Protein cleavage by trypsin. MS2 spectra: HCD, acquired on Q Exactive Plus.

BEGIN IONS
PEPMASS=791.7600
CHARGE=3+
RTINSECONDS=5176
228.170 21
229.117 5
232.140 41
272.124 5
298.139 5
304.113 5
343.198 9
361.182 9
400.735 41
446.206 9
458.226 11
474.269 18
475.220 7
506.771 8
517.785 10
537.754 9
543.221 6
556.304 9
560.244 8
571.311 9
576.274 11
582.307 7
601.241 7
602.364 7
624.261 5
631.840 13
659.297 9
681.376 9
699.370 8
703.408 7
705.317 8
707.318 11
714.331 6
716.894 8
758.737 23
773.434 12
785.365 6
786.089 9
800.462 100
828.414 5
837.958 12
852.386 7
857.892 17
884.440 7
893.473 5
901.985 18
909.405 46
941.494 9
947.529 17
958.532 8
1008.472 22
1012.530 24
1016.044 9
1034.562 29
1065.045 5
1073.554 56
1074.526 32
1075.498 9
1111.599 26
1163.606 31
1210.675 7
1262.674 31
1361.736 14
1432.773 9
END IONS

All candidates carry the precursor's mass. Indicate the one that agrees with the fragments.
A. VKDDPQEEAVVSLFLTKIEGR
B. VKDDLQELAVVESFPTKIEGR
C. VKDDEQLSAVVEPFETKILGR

Candidate B. Compare the matched b and y ions: 11 for A, 36 for B and 9 for C.

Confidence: 99%
Peaks accounted for: 232.14 = y_2, 361.18 = y_3, 474.27 = y_4, 602.36 = y_5, 703.41 = y_6, 800.46 = y_7, 400.74 = y_7(2+), 947.53 = y_8, 1034.56 = y_9, 517.79 = y_9(2+), 1163.61 = y_10, 582.31 = y_10(2+), 1262.67 = y_11, 631.84 = y_11(2+), 1361.74 = y_12, 681.38 = y_12(2+), 1432.77 = y_13, 716.89 = y_13(2+), 773.43 = y_14(2+), 837.96 = y_15(2+), 901.99 = y_16(2+), 958.53 = y_17(2+), 1016.04 = y_18(2+), 1073.55 = y_19(2+), 758.74 = y_20(3+), 228.17 = b_2, 343.20 = b_3, 458.23 = b_4, 571.31 = b_5, 699.37 = b_6, 828.41 = b_7, 941.49 = b_8, 1012.53 = b_9, 506.77 = b_9(2+), 1111.60 = b_10, 556.30 = b_10(2+), 1210.68 = b_11, 893.47 = y_16-NH3(2+), 1065.05 = y_19-NH3(2+), 786.09 = precursor-NH3(3+), 229.12 = internal DL